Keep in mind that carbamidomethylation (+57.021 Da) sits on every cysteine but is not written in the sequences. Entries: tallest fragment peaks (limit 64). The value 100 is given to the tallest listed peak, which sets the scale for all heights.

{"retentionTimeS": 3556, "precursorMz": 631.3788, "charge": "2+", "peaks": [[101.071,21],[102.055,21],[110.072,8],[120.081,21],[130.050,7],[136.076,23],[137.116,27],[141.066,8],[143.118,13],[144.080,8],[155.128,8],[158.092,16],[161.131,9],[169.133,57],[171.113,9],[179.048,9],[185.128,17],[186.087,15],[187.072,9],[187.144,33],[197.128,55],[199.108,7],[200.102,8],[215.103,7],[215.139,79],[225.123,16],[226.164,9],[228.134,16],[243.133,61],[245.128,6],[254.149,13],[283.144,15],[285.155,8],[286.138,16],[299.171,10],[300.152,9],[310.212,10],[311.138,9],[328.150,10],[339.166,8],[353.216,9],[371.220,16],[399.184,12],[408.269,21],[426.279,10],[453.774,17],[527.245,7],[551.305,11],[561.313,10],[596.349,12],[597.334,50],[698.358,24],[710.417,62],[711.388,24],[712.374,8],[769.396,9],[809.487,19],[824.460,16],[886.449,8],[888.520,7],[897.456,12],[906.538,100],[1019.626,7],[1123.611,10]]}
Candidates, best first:
1) ELLPVIGQNLR[+10.0083], probability 99%
Modifications: a heavy SILAC label on R11
Theoretical neutral mass: 1260.7429 Da
Bond coverage: 6 of 10
Protein's organism: Homo sapiens
Observed mass: 1260.743 Da
Peak identities: 101.07: immonium Q; 102.06: a1; 185.13: y1; 215.14: a2; 225.12: b2-H2O; 243.13: b2; 299.17: y5^2; 310.21: internal LPV; 453.77: y8^2; 597.33: y5; 710.42: y6; 809.49: y7; 906.54: y8; 1019.63: y9

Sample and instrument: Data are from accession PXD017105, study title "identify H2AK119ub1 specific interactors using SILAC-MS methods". Species of origin: Homo sapiens. Sample details: strain: HEK293T; material: nuclear extract pull-down; extract: mononucleosome pull-down, in-gel digest; bait: H2AK119ub1 mononucleosome and unmodified H2A mononucleosome mixed. Digestion protease: trypsin. Run on Q Exactive, fragmented with HCD.